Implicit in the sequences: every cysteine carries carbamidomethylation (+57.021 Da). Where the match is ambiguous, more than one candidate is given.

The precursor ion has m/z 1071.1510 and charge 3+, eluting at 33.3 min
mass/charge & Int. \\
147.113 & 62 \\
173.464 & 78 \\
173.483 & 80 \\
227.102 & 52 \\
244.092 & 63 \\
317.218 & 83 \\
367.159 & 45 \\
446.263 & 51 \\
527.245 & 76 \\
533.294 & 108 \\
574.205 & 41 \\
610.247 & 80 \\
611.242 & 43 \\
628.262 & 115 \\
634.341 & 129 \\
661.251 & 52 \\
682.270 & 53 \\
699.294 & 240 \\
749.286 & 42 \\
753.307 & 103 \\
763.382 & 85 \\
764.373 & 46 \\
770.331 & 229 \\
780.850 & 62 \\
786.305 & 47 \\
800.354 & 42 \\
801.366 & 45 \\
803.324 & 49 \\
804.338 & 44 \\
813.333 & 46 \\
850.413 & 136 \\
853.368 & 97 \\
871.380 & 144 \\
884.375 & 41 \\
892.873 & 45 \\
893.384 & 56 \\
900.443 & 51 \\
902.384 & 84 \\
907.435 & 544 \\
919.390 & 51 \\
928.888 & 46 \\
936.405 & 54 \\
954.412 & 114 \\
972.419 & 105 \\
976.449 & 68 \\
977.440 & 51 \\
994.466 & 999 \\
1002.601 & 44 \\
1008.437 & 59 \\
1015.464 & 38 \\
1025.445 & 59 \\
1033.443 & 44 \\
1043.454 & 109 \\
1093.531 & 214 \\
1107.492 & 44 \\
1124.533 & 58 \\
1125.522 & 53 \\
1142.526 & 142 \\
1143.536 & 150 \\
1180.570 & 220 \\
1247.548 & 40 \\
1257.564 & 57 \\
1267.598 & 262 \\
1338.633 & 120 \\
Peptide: NEPESAAATTAVDSQENSAASSVSGSETSEAVK
Reliability: secure
Competing matches: none
Mods: none; Elemental formula: C127H207N37O60; Precursor mass error: +0.9 ppm; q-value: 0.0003; From protein: RNA-binding protein (slr1, B6JXA2); Residues: 60-92; Protein's organism: Schizosaccharomyces japonicus; Order not shown by the fragments: N1-E2, P3-A6, S14-A19, A31-V32
Assigned peaks:
y1 147.113
y3 317.218
y4 446.263
y5 533.294
y6 634.341
y7 763.382
y8 850.413
y9 907.435
y10 994.466
y11 1093.531
y12 1180.570
y13 1267.598
y14 1338.633
b2 244.092
b6 628.262
b7 699.294
b8 770.331
b9 871.380
b10 972.419
b11 1043.454
b12 1142.526
b13 1257.564
y10-H2O 976.449
y10-NH3 977.440
b6-H2O 610.247
b7-NH3 682.270
b8-NH3 753.307
b9-H2O 853.368
b10-H2O 954.412
b11-H2O 1025.445
b12-H2O 1124.533
a11 1015.464
EP internal 227.102
PESAAA internal 527.245
b12 iso1 1143.536

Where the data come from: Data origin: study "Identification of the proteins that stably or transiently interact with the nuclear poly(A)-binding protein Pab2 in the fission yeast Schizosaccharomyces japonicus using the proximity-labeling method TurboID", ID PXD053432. Species: Schizosaccharomyces japonicus. The sample: material: vegetative cells; genotype: Pab2-TurboID fusion; treatment: bait: Pab2-TurboID proximity labeling; extract: streptavidin enrichment of biotinylated proteins. The protease used was trypsin. The mass spectrometer used was Orbitrap Fusion, with HCD as the fragmentation method.